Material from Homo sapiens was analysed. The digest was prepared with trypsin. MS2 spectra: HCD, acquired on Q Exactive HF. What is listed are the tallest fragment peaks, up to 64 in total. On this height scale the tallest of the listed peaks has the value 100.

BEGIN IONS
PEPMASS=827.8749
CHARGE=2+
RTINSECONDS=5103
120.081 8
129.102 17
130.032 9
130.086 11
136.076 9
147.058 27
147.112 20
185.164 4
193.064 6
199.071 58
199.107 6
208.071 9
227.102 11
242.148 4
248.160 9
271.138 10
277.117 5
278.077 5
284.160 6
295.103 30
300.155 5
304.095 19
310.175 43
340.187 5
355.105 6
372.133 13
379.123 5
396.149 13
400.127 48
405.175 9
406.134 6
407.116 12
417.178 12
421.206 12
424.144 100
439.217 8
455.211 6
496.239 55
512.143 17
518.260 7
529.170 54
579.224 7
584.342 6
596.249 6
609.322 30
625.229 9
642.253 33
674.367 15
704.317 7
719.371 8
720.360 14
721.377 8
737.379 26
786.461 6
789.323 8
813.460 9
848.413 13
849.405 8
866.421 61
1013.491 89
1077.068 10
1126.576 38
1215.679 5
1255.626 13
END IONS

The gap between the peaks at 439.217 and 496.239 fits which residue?
Gap: 57.022 | Match: glycine (G) | Residue mass: 57.021

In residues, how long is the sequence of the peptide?
It contains 13 residues.

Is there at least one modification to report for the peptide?
Yes, this peptide has cyclisation to pyroglutamate on the N-terminus and propionamide on C3.

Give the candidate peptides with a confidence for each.
* [Gln->pyro-Glu]-QNC[Propionamide]ELFEQLGEYK | high, 99%

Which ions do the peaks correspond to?
147.112 = y1, 310.175 = y2, 439.217 = y3, 496.239 = y4, 609.322 = y5, 737.379 = y6, 866.421 = y7, 1013.491 = y8, 1126.576 = y9, 1255.626 = y10, 400.127 = b3, 529.170 = b4, 642.253 = b5, 789.323 = b6, 129.102 = y1-H2O, 130.086 = y1-NH3, 421.206 = y3-H2O, 719.371 = y6-H2O, 720.360 = y6-NH3, 848.413 = y7-H2O, 208.071 = b2-H2O, 512.143 = b4-NH3, 625.229 = b5-NH3, 372.133 = a3, 242.148 = internal-QL, 277.117 = internal-FE, 300.155 = internal-LGE, 304.095 = internal-C[Propionamide]E, 405.175 = internal-FEQ, 417.178 = internal-C[Propionamide]EL, 518.260 = internal-LFEQ, 120.081 = F immonium, 136.076 = Y immonium